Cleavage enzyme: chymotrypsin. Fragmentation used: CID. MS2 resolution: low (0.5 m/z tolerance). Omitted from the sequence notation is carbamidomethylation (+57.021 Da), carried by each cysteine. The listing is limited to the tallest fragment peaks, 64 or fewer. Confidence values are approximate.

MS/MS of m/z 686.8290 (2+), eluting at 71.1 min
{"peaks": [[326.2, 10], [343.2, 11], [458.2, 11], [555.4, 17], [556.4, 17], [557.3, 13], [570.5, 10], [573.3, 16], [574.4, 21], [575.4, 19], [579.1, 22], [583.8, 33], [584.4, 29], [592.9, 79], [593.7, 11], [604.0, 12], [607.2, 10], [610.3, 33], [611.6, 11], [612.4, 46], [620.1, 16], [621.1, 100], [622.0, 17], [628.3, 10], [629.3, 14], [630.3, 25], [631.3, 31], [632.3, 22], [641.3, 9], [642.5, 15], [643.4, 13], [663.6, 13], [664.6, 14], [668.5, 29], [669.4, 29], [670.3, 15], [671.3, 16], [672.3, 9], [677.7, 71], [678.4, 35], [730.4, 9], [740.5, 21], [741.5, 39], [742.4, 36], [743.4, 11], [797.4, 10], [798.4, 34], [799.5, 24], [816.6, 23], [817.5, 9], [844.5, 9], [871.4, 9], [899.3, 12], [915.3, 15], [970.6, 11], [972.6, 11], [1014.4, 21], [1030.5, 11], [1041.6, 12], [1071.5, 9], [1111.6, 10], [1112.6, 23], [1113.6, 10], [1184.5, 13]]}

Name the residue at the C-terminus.
L/I, leucine or isoleucine.

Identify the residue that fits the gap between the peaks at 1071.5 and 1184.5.
The step is 113.0; leucine or isoleucine (L/I) has residue mass 113.1 and matches it.

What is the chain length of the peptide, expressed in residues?
12 residues.

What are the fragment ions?
326.2 b2-NH3
343.2 b2
458.2 b3
555.4 b4
592.9 b10++
677.7 precursor-H2O++
798.4 b6
899.3 b7
1014.4 b8
1030.5 y10
1071.5 b9
1184.5 b10

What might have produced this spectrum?
WRDPDQTDGLGL (99%)

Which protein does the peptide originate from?
Gelsolin (GSN, P06396), residues 396 to 407.

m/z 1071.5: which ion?
What appears at m/z 1071.5 is b9, namely the first 9 residues (WRDPDQTDG), charge 1+.

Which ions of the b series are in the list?
b2, b3, b4, b6, b7, b8, b9 and b10.